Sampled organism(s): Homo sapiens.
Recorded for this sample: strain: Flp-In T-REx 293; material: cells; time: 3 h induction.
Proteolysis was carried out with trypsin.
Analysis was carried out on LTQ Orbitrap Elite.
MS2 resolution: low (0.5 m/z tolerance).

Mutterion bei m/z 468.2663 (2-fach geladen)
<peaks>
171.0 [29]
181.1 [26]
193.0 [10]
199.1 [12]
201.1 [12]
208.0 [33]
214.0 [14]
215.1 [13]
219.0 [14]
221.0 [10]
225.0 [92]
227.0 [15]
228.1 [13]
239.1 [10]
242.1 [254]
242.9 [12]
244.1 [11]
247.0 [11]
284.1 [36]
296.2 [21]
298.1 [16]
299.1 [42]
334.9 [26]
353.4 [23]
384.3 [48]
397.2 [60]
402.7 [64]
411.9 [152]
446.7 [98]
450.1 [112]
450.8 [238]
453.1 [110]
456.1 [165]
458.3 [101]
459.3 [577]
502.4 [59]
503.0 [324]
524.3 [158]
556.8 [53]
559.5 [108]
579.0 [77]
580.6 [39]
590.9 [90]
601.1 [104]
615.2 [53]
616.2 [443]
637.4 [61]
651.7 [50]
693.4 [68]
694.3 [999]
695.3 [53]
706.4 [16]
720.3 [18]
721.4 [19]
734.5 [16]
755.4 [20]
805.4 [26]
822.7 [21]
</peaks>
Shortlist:
#1 LQGIDLDR(+6.02)	very strong
Chemical formula: C33[13C]6H68N12O14
Precursor mass error: +0.1 ppm
Matched intensity: 47%
Bond coverage: 6 of 7
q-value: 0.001
Source protein: DNA repair protein RAD50 (RAD50, Q92878)
Measured neutral mass: 934.518 Da
Order taken from the database: D5-L6
Assigned peaks: 181.1 (y1); 225.0 (b2-NH3); 242.1 (b2); 296.2 (y2); 299.1 (b3); 384.3 (a4); 411.9 (y7^2); 459.3 (p-H2O^2); 524.3 (y4); 637.4 (y5); 694.3 (y6); 695.3 (y6 isotope); 755.4 (b7); 805.4 (y7-NH3)